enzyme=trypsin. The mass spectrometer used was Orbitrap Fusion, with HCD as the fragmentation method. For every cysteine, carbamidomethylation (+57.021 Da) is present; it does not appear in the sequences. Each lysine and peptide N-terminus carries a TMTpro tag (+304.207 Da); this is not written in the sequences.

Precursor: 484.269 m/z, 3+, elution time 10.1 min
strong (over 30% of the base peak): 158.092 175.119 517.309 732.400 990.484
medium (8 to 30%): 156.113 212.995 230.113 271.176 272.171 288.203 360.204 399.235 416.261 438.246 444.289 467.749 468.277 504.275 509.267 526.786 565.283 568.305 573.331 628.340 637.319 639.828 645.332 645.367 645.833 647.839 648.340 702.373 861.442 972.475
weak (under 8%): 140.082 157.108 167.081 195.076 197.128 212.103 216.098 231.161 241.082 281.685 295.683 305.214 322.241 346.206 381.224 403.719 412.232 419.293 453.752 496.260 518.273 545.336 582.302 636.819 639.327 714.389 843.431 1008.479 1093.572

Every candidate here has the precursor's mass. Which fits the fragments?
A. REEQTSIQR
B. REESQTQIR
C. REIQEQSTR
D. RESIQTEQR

Chosen: B (REESQTQIR). A count of matched b and y ions gives 9 for A, 15 for B, 6 for C and 5 for D.

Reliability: 0.99
Assignments: y1 (175.119); y6 (732.400); y4 (517.309); y8 (990.484); y1-NH3 (158.092); b2-NH3 (573.331); y7 (861.442); y2-NH3 (271.176); y2 (288.203); y5 (645.367); b5^2 (467.749); y3 (416.261); int. QT (230.113); b6-H2O^2 (509.267); y5-NH3 (628.340); b3-NH3 (702.373); b3^2 (360.204); y8-H2O (972.475); y3-NH3 (399.235); b1^2 (231.161); int. SQ (216.098); cleaved tag (305.214); b7^2 (582.302); int. QT-H2O (212.103); y1-H2O (157.108); b6^2 (518.273); y7-H2O (843.431); b2^2 (295.683); y6-H2O (714.389); b4^2 (403.719)